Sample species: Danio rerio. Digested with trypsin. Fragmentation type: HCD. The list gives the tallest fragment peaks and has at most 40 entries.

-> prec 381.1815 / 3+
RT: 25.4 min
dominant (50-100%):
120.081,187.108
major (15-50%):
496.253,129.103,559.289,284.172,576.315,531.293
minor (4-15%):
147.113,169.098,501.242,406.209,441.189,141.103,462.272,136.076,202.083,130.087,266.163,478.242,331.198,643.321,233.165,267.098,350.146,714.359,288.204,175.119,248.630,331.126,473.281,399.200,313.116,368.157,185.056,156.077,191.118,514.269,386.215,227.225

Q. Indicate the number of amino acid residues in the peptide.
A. It has 10 residues.

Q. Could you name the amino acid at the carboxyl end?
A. K, that is, lysine.

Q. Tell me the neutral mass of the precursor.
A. 1140.523 Da; that is (m/z − 1.00728) times 3.

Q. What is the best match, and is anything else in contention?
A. NSEPAFPDHK (0.99)

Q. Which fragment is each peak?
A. 147.113 y1, 284.172 y2, 399.200 y3, 496.253 y4, 248.630 y4^2, 643.321 y5, 714.359 y6, 406.209 y7^2, 202.083 b2, 331.126 b3, 129.103 y1-18, 130.087 y1-17, 266.163 y2-18, 478.242 y4-18, 185.056 b2-17, 313.116 b3-18, 141.103 internal PA-28, 169.098 internal PA, 350.146 internal PDH, 120.081 imm(F)

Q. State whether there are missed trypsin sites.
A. There are none.

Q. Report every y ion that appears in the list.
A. y1, y2, y3, y4, y5, y6 and y7.

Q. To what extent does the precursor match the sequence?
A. The computed m/z is 381.1806; the error is therefore +2.3 ppm.

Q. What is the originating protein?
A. Olfactomedin-4 (si:ch211-194m7.5, A0A8M6YVZ3), residues 32 to 41.